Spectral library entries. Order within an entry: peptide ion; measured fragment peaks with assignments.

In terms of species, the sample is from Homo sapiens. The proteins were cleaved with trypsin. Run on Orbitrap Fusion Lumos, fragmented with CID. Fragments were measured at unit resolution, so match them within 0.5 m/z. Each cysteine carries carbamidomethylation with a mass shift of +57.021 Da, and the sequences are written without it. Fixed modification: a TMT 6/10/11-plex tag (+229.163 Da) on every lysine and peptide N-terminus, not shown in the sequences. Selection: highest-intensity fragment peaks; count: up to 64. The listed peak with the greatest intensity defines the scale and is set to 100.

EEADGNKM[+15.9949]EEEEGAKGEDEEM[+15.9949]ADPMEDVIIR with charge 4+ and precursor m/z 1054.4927
500.42 4% "y4"
674.33 7% "b4"
675.28 3% "b4 isotope"
763.20 3%
772.70 3%
804.58 2%
825.51 3%
846.77 6%
863.64 9%
864.29 5%
879.23 2%
885.21 15% "b18+++"
906.65 2%
920.40 2%
928.26 3%
934.63 2%
971.19 2%
972.55 24% "y8"
973.54 10% "y8 isotope"
974.61 5%
995.34 2%
998.74 5%
999.68 2%
1001.11 5%
1015.46 3%
1020.22 3%
1022.95 46%
1023.82 5%
1033.23 5%
1034.47 15%
1035.30 3%
1036.84 2%
1039.07 100%
1039.98 7%
1040.97 5%
1061.03 16%
1076.43 4%
1082.06 20% "b23+++"
1082.91 8%
1087.56 2% "y9"
1143.34 2%
1160.40 7%
1176.20 3%
1181.78 8%
1196.97 3%
1201.36 3%
1218.29 7%
1239.76 7%
1243.73 4%
1246.03 2%
1253.85 3%
1254.59 2%
1273.08 3%
1280.61 2%
1286.55 3%
1311.09 2%
1326.39 4%
1327.26 2%
1332.39 4%
1347.92 3%
1353.90 2%
1354.83 3%
1564.67 2% "b22++"
1565.67 2%
How sure: high, 98%

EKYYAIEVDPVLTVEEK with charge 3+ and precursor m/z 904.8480
376.34 4% "y1"
377.15 4%
572.08 3%
614.17 10% "b6++"
634.44 21% "y3"
678.25 14% "b7++"
679.01 7%
714.24 4%
728.08 9% "b8++"
733.37 11% "y4"
736.44 5%
775.20 4%
776.74 8%
780.28 6%
785.68 100% "b9++ or y16+++"
786.70 14%
827.21 3%
834.42 24% "y5"
835.50 5% "y5 isotope"
841.24 4%
842.11 3%
846.93 3%
869.91 6%
871.00 4%
872.40 5%
874.45 3%
880.89 13%
883.36 6%
884.07 16%
885.46 8%
887.24 4%
888.96 4%
925.72 4%
940.37 13% "b12++"
947.64 12% "y6"
948.58 3% "y6 isotope"
981.78 17% "b13-H2O++"
982.67 4%
986.84 3%
990.50 5%
992.90 3%
1018.42 8%
1020.24 4%
1022.38 3%
1026.31 3%
1031.52 7%
1040.97 4%
1101.52 4%
1104.42 9% "b15++"
1105.32 14%
1108.28 4%
1113.37 8%
1143.76 23% "y8"
1144.71 21% "y8 isotope"
1145.72 7%
1169.24 10% "b16++"
1210.02 3%
1226.77 4% "b6"
1242.72 4%
1243.78 3%
1258.92 3%
1259.81 4%
1569.79 5% "b9"
1570.75 3% "b9 isotope"
How sure: high, 99%

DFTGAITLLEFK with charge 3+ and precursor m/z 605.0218
230.21 10%
376.29 86% "y1"
377.31 5% "y1 isotope"
425.25 5%
442.36 6%
447.32 6%
448.32 10%
449.25 6%
453.20 5%
457.21 6%
468.34 7% "b7++"
475.35 5%
490.51 11% "y6++"
492.29 5% "b2"
515.82 74% "b8-H2O++"
523.36 50% "y2"
524.72 43% "b8++"
525.55 8%
526.72 5%
529.44 6%
540.99 14%
545.62 7%
547.60 7%
548.74 41%
554.46 5%
555.30 6%
556.45 6%
559.34 7%
560.39 6%
561.37 14%
562.23 5%
569.28 12%
570.30 7%
572.37 6% "b9-H2O++"
577.35 13%
581.38 100% "b9++"
582.50 9%
583.37 12%
585.34 6%
586.41 8%
587.29 27%
588.40 15%
589.69 11%
591.16 12%
594.16 10%
596.02 47%
596.91 5%
645.96 74% "b10++"
652.36 49% "y3"
653.29 7% "y3 isotope"
670.54 5%
718.41 6%
719.53 52% "b11++"
723.02 8%
755.46 7%
756.57 10%
765.49 19% "y4"
810.17 6%
815.37 5%
834.48 8% "b6"
935.41 6% "b7"
965.52 6%
1048.64 12% "b8"
1096.55 5%
How sure: high, 99%

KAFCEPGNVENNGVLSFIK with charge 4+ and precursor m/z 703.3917
375.48 2%
376.32 23% "y1"
377.29 2% "y1 isotope"
418.89 5% "y5++"
456.39 3%
488.26 3%
489.39 48% "y2"
490.34 7% "y2 isotope"
491.35 3%
547.78 3%
607.02 4%
620.18 2%
626.06 41%
627.27 1%
636.49 17% "y3"
637.70 4%
638.59 2%
644.04 12%
649.76 8%
650.66 2%
653.32 10%
657.45 2%
659.07 100%
660.26 5%
681.91 4% "b8++"
685.27 3%
690.99 8%
694.61 6%
714.01 5%
719.87 21%
722.61 2%
723.47 18% "y4"
724.44 4% "y4 isotope"
725.81 13%
731.32 4%
732.04 2%
759.47 1%
762.80 4%
763.50 1%
768.88 84%
770.07 3%
774.83 9%
796.00 6% "b10++"
806.74 2%
812.57 49%
818.61 2% "y5-H2O"
831.04 2%
836.56 20% "y5"
837.57 4% "y5 isotope"
853.01 4% "b11++"
888.60 1%
910.25 5%
937.75 1%
938.60 19% "b13++"
950.42 3%
979.36 4%
980.19 1%
987.41 2%
988.16 33% "b14++"
988.96 2%
989.61 1%
1044.75 3% "b15++"
1079.22 21% "b16-H2O++"
1161.65 7% "b17++"
How sure: high, 99%